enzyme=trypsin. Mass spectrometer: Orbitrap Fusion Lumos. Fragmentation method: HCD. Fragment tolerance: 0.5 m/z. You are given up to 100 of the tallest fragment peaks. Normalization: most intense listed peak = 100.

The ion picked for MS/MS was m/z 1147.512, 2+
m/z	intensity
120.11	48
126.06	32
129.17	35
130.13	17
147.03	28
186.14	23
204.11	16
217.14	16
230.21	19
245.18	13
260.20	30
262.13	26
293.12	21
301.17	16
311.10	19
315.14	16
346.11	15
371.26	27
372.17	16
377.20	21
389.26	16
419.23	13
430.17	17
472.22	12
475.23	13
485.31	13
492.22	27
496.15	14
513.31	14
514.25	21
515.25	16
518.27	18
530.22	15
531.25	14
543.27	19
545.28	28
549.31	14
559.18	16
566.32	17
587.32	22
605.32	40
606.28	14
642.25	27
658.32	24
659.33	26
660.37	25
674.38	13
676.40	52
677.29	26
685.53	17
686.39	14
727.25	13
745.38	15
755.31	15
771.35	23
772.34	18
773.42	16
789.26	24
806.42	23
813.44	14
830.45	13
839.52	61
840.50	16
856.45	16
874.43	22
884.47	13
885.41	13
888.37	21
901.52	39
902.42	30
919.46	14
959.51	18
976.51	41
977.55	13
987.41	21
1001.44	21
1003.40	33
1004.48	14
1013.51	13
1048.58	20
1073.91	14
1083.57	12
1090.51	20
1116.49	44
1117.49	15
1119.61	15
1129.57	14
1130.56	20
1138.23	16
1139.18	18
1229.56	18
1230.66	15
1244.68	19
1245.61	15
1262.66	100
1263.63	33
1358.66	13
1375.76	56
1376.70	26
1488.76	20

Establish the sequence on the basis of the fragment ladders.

Precursor: m/z 1147.512; charge: 2+; neutral mass: 2293.009 Da.

From the C-terminus, the y series, with water plus one proton (19.018) as its origin:
y1 147.03: +128.01 = K/Q
y2 260.20: +113.17 = L/I
y3 389.26: +129.06 = E
y4 518.27: +129.01 = E
y5 605.32: +87.05 = S
y6 676.40: +71.08 = A
y7 839.52: +163.12 = Y
y8 976.51: +136.99 = H
y9 1090.51: +114.00 = N
y11 1262.66: +172.15 = perhaps A + T, or D + G (order unknown)
y12 1375.76: +113.10 = L/I
y13 1488.76: +113.00 = L/I
The last y ion falls 805.26 short of MH+, which corresponds to a gap of unknown composition

b series, read from the N-terminus, starting from a proton (1.007):
b2 262.13: +261.12 = perhaps C(+57.02) + T, or F + N, or M(+15.99) + N (order unknown)
b3 377.20: +115.07 = D
b4 492.22: +115.02 = D
b5 549.31: +57.09 = G
b6 677.29: +127.98 = K/Q
b7 806.42: +129.13 = E
b8 919.46: +113.04 = L/I

What the steps support is <261.12>DDG(K/Q)ELL<172.15>NHYASEEL(K/Q); they leave the rest open. Leu and Ile weigh the same, so both are written L.

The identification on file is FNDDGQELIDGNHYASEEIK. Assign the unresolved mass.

FN accounts for the 261.12 gap (calc. 261.111).
DG accounts for the 172.15 gap (calc. 172.048).
Whole peptide: calculated 2293.013 Da, measured 2293.009.

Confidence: high
Peak assignments: 129.17: y1-H2O, 147.03: y1, 245.18: b2-NH3, 260.20: y2, 262.13: b2, 371.26: y3-H2O, 377.20: b3, 389.26: y3, 475.23: b4-NH3, 492.22: b4, 518.27: y4, 549.31: b5, 587.32: y5-H2O, 605.32: y5, 606.28: y5 isotope, 659.33: y6-NH3 or b6-H2O, 676.40: y6, 677.29: b6, 789.26: b7-NH3, 806.42: b7, 839.52: y7, 840.50: y7 isotope, 919.46: b8, 959.51: y8-NH3 or y17 2+, 976.51: y8, 977.55: y8 isotope, 1090.51: y9, 1129.57: y10-H2O or b10-H2O, 1130.56: y10-NH3 or b10-NH3, 1262.66: y11, 1263.63: y11 isotope, 1358.66: y12-NH3, 1375.76: y12, 1376.70: y12 isotope, 1488.76: y13